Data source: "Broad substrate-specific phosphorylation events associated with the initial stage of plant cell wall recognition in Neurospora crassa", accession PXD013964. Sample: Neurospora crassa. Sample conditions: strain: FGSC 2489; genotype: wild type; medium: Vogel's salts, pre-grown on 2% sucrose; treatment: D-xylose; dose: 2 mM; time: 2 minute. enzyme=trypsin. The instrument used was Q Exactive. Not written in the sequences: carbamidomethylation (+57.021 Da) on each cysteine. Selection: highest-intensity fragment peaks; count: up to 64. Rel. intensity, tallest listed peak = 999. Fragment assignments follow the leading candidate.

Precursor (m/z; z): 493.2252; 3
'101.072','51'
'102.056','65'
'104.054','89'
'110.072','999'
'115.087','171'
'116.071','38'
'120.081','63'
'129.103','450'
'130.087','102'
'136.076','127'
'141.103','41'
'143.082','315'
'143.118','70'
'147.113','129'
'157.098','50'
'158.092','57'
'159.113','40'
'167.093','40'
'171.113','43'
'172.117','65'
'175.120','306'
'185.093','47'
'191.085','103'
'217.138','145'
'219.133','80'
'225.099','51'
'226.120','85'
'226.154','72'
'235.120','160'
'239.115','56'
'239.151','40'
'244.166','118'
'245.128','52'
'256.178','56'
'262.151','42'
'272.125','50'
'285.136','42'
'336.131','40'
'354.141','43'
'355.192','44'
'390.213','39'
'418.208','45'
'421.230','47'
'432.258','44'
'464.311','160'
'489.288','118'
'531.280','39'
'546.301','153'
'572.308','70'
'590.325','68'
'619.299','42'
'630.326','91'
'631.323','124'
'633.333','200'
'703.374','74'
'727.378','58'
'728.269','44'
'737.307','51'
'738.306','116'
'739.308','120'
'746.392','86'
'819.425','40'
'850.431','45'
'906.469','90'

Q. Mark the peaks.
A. 175.120 = y1; 262.151 = y2; 432.258 = y4; 546.301 = y6; 633.333 = y7; 819.425 = y9; 906.469 = y10; 158.092 = y1-NH3; 245.128 = y2-NH3; 728.269 = b7-H2O; 191.085 = a2; 336.131 = int. SEH-H2O; 354.141 = int. SEH; 102.056 = Imm-E; 104.054 = Imm-M; 110.072 = Imm-H

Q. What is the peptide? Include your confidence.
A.
1) SMSEHSSVSGGGLSR (fairly high, 90%)

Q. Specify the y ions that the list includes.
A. y1, y2, y4, y6, y7, y9 and y10.

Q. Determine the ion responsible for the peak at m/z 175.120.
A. That peak, m/z 175.120, is y1: the last residue (R), charge 1+.

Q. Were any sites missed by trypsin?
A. None present.

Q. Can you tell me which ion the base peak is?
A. m/z 110.072 is labelled Imm-H, which refers to the immonium ion of histidine.